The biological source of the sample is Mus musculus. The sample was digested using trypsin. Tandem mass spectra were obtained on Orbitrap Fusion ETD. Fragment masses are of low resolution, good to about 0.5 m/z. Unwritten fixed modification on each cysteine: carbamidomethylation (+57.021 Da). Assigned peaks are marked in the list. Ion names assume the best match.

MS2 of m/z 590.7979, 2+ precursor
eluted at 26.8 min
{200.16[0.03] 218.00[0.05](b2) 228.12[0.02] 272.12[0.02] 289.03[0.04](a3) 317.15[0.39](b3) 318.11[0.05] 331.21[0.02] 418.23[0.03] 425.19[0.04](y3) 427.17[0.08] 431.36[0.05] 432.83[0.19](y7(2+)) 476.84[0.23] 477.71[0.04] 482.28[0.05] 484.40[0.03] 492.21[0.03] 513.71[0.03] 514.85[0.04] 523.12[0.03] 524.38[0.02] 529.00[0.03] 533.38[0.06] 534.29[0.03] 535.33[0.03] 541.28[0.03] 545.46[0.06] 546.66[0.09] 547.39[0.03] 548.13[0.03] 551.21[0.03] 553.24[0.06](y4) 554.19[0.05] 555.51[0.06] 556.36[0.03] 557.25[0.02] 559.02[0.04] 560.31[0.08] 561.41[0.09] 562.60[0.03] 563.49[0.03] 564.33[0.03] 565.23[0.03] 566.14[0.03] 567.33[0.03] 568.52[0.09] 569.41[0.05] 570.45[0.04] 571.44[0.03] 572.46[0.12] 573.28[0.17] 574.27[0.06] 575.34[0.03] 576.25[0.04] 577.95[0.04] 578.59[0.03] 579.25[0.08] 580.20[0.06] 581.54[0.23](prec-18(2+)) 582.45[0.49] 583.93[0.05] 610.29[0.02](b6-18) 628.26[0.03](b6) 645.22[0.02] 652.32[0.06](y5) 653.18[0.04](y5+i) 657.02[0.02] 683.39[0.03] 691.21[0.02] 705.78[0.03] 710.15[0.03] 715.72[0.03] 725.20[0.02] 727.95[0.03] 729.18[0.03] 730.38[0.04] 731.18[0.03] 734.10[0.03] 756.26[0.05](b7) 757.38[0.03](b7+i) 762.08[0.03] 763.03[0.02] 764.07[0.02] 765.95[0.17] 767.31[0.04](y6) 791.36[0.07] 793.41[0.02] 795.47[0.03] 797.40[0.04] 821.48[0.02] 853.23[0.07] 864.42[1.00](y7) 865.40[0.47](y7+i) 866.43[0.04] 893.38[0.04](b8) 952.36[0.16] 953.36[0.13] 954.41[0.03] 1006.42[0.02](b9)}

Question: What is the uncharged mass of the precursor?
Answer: The value is 1179.581 Da, the product of (m/z − 1.00728) and 2.

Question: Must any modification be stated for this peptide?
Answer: No modification to report.

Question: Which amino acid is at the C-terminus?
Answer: Arginine (R)

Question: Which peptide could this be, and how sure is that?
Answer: CGVPDVQHLR
Confidence: 99%

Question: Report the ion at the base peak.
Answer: It is y7 at m/z 864.42: the last 7 residues (PDVQHLR), charge 1+.

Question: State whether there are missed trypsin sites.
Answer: The peptide contains none.